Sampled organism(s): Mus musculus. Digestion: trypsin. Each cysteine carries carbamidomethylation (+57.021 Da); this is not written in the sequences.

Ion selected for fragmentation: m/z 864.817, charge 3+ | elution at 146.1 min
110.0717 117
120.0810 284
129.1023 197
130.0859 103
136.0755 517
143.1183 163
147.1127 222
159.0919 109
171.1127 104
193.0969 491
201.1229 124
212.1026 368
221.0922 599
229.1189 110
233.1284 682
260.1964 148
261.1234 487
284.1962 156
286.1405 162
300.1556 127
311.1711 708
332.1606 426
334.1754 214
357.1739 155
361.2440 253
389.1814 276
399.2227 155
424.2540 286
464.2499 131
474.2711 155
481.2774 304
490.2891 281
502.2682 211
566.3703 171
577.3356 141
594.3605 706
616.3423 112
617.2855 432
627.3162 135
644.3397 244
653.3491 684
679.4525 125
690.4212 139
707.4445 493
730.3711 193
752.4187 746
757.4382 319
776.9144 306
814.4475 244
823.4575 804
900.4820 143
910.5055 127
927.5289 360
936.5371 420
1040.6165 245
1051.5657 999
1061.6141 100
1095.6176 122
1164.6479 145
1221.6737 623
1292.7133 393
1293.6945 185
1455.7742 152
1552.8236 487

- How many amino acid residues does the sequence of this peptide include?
  The peptide is 24 residues long.

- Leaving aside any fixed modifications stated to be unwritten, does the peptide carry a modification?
  No.

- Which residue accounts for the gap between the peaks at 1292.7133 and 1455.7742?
  The gap amounts to 163.0609; the matching residue is tyrosine (Y) at residue mass 163.0633.

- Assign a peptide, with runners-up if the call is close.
  GYLPNVLGIIPYAGIDLAVYETLK
Probability: 0.99

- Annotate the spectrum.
  y1-H2O (129.1023) | y1-NH3 (130.0859) | imm(Y) (136.0755) | LG-CO internal (143.1183) | y1 (147.1127) | LG internal (171.1127) | a2 (193.0969) | ID-CO internal (201.1229) | PN internal (212.1026) | b2 (221.0922) | ID internal (229.1189) | PY-CO internal (233.1284) | y2 (260.1964) | PY internal (261.1234) | LGI internal (284.1962) | GID internal (286.1405) | DLA internal (300.1556) | PNV internal (311.1711) | PYA internal (332.1606) | b3 (334.1754) | AGID internal (357.1739) | y3 (361.2440) | PYAG internal (389.1814) | GIDL internal (399.2227) | LPNV internal (424.2540) | PNVLG internal (481.2774) | y4 (490.2891) | PYAGI internal (502.2682) | PNVLGI internal (594.3605) | a6 (616.3423) | b6-NH3 (627.3162) | b6 (644.3397) | y5 (653.3491) | y6 (752.4187) | y14++ (776.9144) | b8 (814.4475) | y7 (823.4575) | b9-NH3 (910.5055) | b9 (927.5289) | y8 (936.5371) | b10 (1040.6165) | y9 (1051.5657) | y10 (1164.6479) | y11 (1221.6737) | y12 (1292.7133) | y13 (1455.7742) | y14 (1552.8236)

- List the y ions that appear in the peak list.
  y1, y2, y3, y4, y5, y6, y7, y8, y9, y10, y11, y12, y13 and y14.

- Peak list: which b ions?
  b2, b3, b6, b8, b9 and b10.

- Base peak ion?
  The annotation at m/z 1051.5657 is y9, which stands for the last 9 residues (DLAVYETLK), charge 1+.